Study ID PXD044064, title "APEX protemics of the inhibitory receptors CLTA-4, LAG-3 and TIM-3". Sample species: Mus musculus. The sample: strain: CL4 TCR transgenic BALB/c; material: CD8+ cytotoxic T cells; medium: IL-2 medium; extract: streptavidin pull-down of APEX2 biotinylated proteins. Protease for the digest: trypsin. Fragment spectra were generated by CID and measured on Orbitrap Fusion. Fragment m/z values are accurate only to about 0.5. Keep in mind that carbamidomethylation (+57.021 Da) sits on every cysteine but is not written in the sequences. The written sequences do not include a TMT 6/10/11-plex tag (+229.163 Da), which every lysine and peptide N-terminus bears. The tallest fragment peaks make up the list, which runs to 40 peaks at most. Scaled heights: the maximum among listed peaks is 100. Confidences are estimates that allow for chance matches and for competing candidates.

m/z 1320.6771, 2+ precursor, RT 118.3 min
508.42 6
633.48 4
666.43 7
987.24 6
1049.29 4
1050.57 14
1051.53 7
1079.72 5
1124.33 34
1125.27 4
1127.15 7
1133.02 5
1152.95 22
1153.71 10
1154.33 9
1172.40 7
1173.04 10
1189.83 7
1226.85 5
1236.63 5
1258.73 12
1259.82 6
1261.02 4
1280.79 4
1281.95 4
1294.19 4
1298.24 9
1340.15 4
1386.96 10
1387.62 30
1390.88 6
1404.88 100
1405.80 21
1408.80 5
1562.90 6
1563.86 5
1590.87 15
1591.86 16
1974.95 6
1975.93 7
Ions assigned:
633.48 → y_3 +AWK
1189.83 → y_8
1590.87 → y_13
1974.95 → y_17
1124.33 → y_20 2+ +DSA
508.42 → b_2 +YD
666.43 → b_4 +SA
1050.57 → b_8
1079.72 → a_9
1051.53 → b_8 isotope
1591.86 → y_13 isotope
1975.93 → y_17 isotope
Top candidate: YDSAPATDGS[Formyl]GTALGWTVAWK [0.20]; alternatively YDSAPATDGSGT[Formyl]ALGWTVAWK [0.20]
Localization is not certain.